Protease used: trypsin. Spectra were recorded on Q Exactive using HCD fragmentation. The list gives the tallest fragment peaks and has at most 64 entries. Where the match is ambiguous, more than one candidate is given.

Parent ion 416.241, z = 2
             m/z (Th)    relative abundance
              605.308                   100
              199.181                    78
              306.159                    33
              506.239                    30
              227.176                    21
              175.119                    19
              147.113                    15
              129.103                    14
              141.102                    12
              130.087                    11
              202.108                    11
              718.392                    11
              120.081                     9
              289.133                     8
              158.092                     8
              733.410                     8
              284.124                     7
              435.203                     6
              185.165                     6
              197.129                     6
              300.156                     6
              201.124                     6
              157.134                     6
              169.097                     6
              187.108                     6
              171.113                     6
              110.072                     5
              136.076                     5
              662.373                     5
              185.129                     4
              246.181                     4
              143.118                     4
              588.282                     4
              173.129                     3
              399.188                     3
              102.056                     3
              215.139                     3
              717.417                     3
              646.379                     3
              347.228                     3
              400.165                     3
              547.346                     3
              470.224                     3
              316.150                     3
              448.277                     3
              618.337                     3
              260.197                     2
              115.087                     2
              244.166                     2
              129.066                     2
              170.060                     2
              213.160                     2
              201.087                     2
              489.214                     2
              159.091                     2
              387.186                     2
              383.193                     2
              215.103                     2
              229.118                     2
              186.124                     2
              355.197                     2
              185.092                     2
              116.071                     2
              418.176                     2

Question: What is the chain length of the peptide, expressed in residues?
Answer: Its length is 7 residues.

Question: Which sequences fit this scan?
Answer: LIVAEMR
Estimated probability: 99%

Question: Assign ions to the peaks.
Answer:
| m/z | ion |
|---|---|
| 605.308 | y5 |
| 199.181 | a2 |
| 306.159 | y2 |
| 506.239 | y4 |
| 227.176 | b2 |
| 175.119 | y1 |
| 718.392 | y6 |
| 289.133 | y2-NH3 |
| 158.092 | y1-NH3 |
| 435.203 | y3 |
| 185.165 | IV-CO internal |
| 300.156 | VAE internal |
| 171.113 | VA internal |
| 143.118 | VA-CO internal |
| 588.282 | y5-NH3 |
| 102.056 | immonium E |
| 213.160 | IV internal |
| 201.087 | AE internal |
| 489.214 | y4-NH3 |
| 418.176 | y3-NH3 |

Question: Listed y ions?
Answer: y1, y2, y3, y4, y5 and y6.

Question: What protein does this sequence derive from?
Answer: PKD_channel domain-containing protein (A0A1I8GLP2), residues 714 to 720; the same sequence is also encoded elsewhere (other genes: 3).

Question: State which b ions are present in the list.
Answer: b2.

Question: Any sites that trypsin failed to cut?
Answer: None were missed.